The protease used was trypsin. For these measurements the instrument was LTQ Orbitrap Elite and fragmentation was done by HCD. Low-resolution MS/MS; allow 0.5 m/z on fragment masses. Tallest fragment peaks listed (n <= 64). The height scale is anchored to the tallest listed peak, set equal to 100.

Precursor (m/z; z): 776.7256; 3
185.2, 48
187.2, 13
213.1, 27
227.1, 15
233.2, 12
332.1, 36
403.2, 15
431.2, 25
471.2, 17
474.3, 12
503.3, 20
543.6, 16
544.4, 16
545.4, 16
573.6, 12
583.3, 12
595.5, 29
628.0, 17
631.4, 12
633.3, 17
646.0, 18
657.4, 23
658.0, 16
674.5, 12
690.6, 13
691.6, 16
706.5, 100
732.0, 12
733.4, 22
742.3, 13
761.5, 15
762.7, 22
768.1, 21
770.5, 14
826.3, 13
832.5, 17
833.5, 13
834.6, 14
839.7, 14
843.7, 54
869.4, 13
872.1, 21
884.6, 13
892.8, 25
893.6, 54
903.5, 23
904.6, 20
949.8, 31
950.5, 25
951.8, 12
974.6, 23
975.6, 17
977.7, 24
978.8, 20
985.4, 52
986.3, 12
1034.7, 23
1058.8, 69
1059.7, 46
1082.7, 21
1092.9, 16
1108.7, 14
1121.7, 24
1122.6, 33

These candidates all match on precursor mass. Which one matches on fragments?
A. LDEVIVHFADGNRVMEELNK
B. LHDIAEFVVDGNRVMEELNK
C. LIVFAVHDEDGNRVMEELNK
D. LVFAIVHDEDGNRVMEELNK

Choice D, LVFAIVHDEDGNRVMEELNK. Looking at matched b and y ions, we get 8 for A, 7 for B, 10 for C and 14 for D.

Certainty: 99%
Assigned peaks: 1058.8 -> y18++, 843.7 -> y14++, 985.4 -> y17++, 185.2 -> a2, 332.1 -> a3, 949.8 -> y16++, 595.5 -> y10++, 213.1 -> b2, 892.8 -> y15++, 431.2 -> b4, 1034.7 -> b18++, 1082.7 -> b19-H2O++, 503.3 -> y4